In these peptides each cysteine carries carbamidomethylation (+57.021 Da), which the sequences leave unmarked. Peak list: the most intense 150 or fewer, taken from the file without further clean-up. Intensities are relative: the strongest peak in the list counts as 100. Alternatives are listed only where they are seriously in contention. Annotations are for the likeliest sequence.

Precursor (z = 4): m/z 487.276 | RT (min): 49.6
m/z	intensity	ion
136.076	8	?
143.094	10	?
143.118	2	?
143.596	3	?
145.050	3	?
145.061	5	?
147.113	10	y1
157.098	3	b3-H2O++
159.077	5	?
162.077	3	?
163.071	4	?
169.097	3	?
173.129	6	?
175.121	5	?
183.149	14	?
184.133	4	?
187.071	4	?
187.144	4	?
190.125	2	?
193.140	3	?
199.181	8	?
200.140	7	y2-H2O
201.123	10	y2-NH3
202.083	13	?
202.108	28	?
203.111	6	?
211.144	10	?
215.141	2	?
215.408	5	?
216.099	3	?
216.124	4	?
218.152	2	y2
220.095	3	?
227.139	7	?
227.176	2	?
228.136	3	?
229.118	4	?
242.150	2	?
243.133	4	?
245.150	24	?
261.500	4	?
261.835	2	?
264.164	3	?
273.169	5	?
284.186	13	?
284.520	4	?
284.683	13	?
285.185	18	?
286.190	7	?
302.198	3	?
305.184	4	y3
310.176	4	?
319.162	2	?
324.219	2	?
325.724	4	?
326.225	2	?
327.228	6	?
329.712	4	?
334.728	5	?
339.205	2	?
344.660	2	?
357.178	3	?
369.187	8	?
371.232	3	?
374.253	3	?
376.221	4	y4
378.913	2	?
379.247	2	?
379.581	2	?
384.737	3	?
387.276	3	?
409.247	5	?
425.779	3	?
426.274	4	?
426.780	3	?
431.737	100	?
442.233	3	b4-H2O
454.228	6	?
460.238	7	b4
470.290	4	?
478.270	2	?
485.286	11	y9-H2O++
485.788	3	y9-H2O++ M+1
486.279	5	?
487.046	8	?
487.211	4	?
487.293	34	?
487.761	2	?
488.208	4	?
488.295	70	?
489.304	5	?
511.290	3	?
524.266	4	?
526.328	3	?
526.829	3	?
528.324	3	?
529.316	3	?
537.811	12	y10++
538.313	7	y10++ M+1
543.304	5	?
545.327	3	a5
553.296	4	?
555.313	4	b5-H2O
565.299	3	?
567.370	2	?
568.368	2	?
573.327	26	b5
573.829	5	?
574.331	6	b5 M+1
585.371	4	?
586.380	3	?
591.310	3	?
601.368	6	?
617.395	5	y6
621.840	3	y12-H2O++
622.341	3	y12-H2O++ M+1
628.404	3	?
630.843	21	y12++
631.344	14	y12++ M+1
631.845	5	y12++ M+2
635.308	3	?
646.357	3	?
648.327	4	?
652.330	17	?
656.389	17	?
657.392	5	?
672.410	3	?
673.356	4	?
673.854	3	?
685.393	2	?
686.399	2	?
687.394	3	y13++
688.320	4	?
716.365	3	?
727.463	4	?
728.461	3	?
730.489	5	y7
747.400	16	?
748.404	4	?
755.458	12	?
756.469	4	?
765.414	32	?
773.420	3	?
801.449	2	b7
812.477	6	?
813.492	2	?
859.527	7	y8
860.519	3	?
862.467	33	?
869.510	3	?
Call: TTKEIIDASQELKIASAK
How sure: confident
Other possibilities: none in contention
Calculated monoisotopic mass: 1945.0732 Da; Explained intensity: 18%; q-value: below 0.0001; Source protein: ATP synthase CF1 subunit epsilon (atpE, D1J7B3); Protein's organism: Ectocarpus siliculosus; Observed mass: 1945.075 Da; Order not shown by the fragments: T1-E4, S9-Q10, K13-I14

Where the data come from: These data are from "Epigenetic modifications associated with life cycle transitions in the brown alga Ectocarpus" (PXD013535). Source species: Ectocarpus siliculosus. Conditions of this sample: strain: Ec32; material: histones from isolated nuclei; extract: acid-extracted histones, SDS-PAGE gel band, protease digest. The peptides come from proteins digested with trypsin. Precursors were fragmented using HCD; instrument: Q Exactive HF-X.